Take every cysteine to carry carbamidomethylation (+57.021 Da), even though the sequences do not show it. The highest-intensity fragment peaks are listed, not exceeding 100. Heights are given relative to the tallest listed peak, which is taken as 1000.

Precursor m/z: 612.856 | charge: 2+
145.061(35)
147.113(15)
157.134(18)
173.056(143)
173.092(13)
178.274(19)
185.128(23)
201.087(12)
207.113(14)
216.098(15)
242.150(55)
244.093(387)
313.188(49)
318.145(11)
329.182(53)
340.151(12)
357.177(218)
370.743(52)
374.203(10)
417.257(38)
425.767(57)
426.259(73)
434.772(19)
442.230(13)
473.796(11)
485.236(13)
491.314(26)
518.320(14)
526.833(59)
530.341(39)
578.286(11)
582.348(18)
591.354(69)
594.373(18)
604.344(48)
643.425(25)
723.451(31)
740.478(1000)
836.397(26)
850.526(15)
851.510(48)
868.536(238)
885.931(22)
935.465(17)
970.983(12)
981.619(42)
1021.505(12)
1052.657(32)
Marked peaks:
a1	145.061
y1	147.113
AL-CO internal	157.134
b1	173.056
AL internal	185.128
a2	216.098
LQ internal	242.150
b2	244.093
ALQ internal	313.188
a3	329.182
b3	357.177
y6^2+	370.743
y3	417.257
y7-NH3^2+	426.259
y7^2+	434.772
b4	485.236
y8^2+	491.314
y9-NH3^2+	518.320
y9^2+	526.833
y4	530.341
PLINR internal	594.373
prec-NH3^2+	604.344
y5	643.425
y6-NH3	723.451
y6	740.478
y7-NH3	851.510
y7	868.536
y8	981.619
y9	1052.657
First choice: [Carbamyl]-EALQPLINRK
Certainty: 0.90
PTMs: carbamylation on the N-terminus
Elemental formula: C53H93N17O16
Order not shown by the fragments: N8-R9

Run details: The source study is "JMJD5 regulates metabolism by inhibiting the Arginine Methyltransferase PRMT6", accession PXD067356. The study covers Homo sapiens and Mus musculus. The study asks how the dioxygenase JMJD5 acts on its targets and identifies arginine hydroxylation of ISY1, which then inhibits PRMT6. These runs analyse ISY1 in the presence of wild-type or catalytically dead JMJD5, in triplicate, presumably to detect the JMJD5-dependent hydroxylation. Experimental condition: genotype: JMJD5 wild type. Enzymatic digestion was performed using trypsin. The instrument was Orbitrap Fusion Lumos, and the fragmentation method was HCD.